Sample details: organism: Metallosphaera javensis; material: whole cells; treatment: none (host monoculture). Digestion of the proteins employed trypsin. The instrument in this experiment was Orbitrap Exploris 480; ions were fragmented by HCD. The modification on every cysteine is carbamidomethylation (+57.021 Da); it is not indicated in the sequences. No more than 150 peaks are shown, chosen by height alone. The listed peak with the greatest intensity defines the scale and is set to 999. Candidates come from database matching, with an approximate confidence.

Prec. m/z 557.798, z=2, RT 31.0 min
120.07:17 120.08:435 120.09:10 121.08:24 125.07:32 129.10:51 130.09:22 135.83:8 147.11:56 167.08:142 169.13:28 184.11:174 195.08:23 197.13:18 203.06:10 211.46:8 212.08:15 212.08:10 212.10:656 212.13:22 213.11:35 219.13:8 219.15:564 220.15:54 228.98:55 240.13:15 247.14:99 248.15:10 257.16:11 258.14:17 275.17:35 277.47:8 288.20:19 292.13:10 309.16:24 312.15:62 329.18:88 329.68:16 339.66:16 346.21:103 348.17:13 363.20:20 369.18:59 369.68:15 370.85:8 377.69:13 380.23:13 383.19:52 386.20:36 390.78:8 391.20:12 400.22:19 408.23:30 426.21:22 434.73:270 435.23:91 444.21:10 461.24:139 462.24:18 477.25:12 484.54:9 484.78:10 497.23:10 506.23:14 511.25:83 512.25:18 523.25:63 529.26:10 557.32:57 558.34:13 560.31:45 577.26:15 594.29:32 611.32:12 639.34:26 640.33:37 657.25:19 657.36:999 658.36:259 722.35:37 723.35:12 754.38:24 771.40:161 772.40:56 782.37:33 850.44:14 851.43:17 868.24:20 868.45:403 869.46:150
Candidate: FVPNPVDAQK
Match probability: 99%
Lower-ranked matches: none in contention
Elemental formula: C51H79N13O15 | Calculated mass: 1113.5819 Da | Intensity explained: 86% | Bond coverage: 8 of 9 | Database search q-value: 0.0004 | Precursor neutral mass: 1113.581 Da | Order not fixed by the main ion series: F1-V2
Explained peaks:
Imm-F: 120.08
Imm-F iso1: 121.08
y1-H2O+: 129.10
y1-NH3+: 130.09
y1+: 147.11
internal VP-CO: 169.13
internal PN-CO: 184.11
internal VP: 197.13
internal PN: 212.10
internal PN iso1: 213.11
a2+: 219.15
a2+ iso1: 220.15
b2+: 247.14
b2+ iso1: 248.15
y2-H2O+: 257.16
y2-NH3+: 258.14
y2+: 275.17
internal PNP: 309.16
internal PVD: 312.15
y6++: 329.18
y6++ iso1: 329.68
y3+: 346.21
y7-NH3++: 377.69
internal PVDA: 383.19
y7++: 386.20
internal VPNP: 408.23
y8++: 434.73
y8++ iso1: 435.23
y4-NH3+: 444.21
y4+: 461.24
y4+ iso1: 462.24
internal PVDAQ: 511.25
internal PVDAQ iso1: 512.25
internal PNPVD: 523.25
y5+: 560.31
internal PNPVDA: 594.29
y6-H2O+: 639.34
y6-NH3+: 640.33
y6+: 657.36
y6+ iso1: 658.36
y7-NH3+: 754.38
y7+: 771.40
y7+ iso1: 772.40
y8-H2O+: 850.44
y8-NH3+: 851.43
y8+: 868.45
y8+ iso1: 869.46